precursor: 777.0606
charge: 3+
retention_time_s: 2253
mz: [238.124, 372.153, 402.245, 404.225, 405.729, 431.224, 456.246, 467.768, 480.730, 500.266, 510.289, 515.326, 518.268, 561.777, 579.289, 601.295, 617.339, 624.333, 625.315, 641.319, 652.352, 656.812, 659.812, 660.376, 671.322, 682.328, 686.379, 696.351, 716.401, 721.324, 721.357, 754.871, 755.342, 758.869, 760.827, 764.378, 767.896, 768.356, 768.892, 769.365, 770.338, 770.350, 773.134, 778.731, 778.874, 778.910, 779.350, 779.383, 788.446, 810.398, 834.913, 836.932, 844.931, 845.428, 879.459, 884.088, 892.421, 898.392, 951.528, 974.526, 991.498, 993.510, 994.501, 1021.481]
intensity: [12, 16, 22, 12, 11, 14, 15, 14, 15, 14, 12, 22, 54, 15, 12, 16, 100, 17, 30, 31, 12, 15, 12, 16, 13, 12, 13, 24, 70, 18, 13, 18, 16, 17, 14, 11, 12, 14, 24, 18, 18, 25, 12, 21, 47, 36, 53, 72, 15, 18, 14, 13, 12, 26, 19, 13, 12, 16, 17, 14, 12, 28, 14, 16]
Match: VDLQGQPVIEADANYVVNTQR, probability 0.90
Modified residues: none; Molecular formula: C100H161N29O35; Precursor error: -4.7 ppm; Matched intensity: 30%; Backbone bonds with an ion: 8 of 20; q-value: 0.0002; Protein match: Multifunctional fusion protein (lpxC, A0AAC9D2R4); Precursor neutral mass: 2328.160 Da; Order taken from the database: V1-Q4, G5-Q6, P7-A13, T19-R21
Explained peaks: [(617.34, "y5"), (716.40, "y6"), (518.27, "y4"), (641.32, "b6"), (625.32, "internal PVIEAD"), (993.51, "y8"), (879.46, "y7"), (372.15, "internal ADAN"), (456.25, "b4"), (721.36, "b7-NH3"), (510.29, "internal PVIEA"), (844.93, "y15 2+"), (404.23, "y3")]

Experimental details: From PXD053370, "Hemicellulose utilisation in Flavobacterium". The analysed material came from Flavobacterium sp. F52. Experimental condition: material: whole cells; medium: minimal A medium with glucose. The enzyme used for digestion was trypsin. Instrument of acquisition: Orbitrap Fusion.